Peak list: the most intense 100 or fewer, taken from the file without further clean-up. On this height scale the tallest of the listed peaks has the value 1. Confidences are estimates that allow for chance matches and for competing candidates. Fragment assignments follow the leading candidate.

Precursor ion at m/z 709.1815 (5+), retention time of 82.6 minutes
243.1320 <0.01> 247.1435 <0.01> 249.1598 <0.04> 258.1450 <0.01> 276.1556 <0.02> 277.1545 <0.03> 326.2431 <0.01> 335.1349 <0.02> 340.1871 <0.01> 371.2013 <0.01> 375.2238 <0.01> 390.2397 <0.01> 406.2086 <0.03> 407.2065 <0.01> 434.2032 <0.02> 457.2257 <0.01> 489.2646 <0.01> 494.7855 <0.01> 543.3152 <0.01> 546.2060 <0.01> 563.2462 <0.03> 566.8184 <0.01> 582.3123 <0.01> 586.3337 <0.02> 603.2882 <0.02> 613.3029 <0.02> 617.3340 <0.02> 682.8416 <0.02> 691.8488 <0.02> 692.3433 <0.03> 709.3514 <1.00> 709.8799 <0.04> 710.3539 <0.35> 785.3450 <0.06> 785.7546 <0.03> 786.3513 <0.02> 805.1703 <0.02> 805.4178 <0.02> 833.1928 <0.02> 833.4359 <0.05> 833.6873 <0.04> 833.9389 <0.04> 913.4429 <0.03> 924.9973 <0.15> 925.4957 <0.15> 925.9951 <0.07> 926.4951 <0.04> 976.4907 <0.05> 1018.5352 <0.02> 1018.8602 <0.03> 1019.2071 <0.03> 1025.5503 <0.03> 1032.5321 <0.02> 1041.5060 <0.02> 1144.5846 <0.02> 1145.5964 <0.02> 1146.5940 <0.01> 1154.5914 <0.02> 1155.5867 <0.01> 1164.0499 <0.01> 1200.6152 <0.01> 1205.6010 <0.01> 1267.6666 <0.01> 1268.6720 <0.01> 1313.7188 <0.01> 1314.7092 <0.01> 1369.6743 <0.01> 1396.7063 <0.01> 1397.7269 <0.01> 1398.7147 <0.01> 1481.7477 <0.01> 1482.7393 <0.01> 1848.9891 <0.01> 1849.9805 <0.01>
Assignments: y3 +HSK = 371.2013; y6 +GNA = 613.3029; y8 +GD = 785.3450; y9 +K = 913.4429; y9^2+ = 457.2257; y10 +Q = 1041.5060; y11 +L = 1154.5914; y12 +L = 1267.6666; y13 +E = 1396.7063; y17 = 1848.9891; y17^2+ = 924.9973; y28^3+ = 1018.5352; b3 +VLL = 326.2431; internal-PEL = 340.1871; internal-LLY = 390.2397; internal-PELIE = 582.3123; y8 iso1 = 786.3513; y17^2+ iso1 = 925.4957; y17^2+ iso2 = 925.9951; y17^2+ iso3 = 926.4951; y11 iso1 = 1155.5867; y12 iso1 = 1268.6720; y17 iso1 = 1849.9805
Call: VLLYLMSPRDPAHTVPELIELLQKGDGNAHSK
Confidence: 0.90
Next best: none in contention
PTMs: none
Formula: C158H257N43O47S
Calculated monoisotopic mass: 3540.8763 Da
Precursor error: -1.5 ppm
Matched intensity: 23%
Bonds covered: 11 of 31
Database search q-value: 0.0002
Taxon: Mus musculus
Measured neutral mass: 3540.871 Da
Order taken from the database: V1-L3, L5-V15, P16-I19, G25-D26, G27-A29, H30-K32

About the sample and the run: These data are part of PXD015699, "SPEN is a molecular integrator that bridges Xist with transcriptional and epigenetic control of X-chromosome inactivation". Biological source: Mus musculus. Recorded for this sample: material: nuclear extract; extract: GFP-trap immunoprecipitate. The digestion used trypsin. The spectra come from Q Exactive HF-X, and fragmentation was by HCD.